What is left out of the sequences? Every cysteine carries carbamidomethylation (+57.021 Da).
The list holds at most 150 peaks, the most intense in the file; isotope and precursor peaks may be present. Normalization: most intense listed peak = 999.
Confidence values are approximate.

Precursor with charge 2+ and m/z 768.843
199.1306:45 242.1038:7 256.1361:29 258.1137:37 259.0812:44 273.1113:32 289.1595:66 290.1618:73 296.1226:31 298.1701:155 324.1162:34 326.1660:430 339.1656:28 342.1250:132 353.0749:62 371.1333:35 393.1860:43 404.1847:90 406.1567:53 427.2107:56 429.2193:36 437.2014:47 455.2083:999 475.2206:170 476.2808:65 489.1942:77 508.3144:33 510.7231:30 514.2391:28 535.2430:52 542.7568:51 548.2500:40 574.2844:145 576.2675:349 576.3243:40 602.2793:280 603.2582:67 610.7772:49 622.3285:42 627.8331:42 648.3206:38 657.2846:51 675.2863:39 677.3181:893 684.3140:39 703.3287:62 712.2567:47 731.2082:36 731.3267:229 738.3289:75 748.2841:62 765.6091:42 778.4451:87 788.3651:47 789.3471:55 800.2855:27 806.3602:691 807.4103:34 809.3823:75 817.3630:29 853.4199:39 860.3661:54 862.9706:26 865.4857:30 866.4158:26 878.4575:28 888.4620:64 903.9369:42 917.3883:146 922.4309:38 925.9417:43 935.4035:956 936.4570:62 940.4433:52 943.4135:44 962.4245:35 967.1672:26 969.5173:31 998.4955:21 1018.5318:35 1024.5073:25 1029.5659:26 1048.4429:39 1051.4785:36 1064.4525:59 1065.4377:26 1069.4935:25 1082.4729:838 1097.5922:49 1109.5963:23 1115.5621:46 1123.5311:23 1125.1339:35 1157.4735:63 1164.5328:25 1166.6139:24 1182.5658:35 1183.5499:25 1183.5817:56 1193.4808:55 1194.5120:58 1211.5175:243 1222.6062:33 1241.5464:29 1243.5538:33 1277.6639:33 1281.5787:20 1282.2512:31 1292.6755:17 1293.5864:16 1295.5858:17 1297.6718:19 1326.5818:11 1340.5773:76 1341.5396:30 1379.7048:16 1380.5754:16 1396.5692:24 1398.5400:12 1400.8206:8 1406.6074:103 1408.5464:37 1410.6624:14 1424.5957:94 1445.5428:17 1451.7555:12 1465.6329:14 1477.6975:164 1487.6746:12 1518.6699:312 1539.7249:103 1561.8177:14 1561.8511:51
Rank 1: (+26.02)-LGEEFEETTADNR, 90%
Modifications: an acetaldehyde adduct on the N-terminus | Calculated monoisotopic mass: 1535.6740 Da | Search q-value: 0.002 | Precursor neutral mass: 1535.671 Da
What each peak is: 289.1595 (y(2)); 404.1847 (y(3)); 475.2206 (y(4)); 576.2675 (y(5)); 677.3181 (y(6)); 339.1656 (y(6)(2+)); 806.3602 (y(7)); 935.4035 (y(8)); 1082.4729 (y(9)); 1211.5175 (y(10)); 1340.5773 (y(11)); 326.1660 (b(3)); 455.2083 (b(4)); 602.2793 (b(5)); 731.3267 (b(6)); 860.3661 (b(7)); 788.3651 (y(7)-H2O); 789.3471 (y(7)-NH3); 917.3883 (y(8)-H2O); 1064.4525 (y(9)-H2O); 1065.4377 (y(9)-NH3); 1193.4808 (y(10)-H2O); 1194.5120 (y(10)-NH3); 1380.5754 (y(12)-NH3); 437.2014 (b(4)-H2O); 943.4135 (b(8)-H2O); 298.1701 (a(3)); 574.2844 (a(5)); 703.3287 (a(6)); 406.1567 (int. EEF)

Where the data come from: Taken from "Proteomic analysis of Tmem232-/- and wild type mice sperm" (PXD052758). The origin of the sample is Mus musculus. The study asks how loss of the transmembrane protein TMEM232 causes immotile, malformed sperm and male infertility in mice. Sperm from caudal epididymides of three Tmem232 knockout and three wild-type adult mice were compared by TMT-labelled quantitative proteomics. The sample: material: sperm from caudal epididymis; time: 8 weeks old; multiplexed genotypes: Tmem232 knockout and wild type. The digesting enzyme was trypsin. Data were collected on timsTOF Pro. Where isotope peaks gave a fragment's charge, it was converted to its singly charged m/z.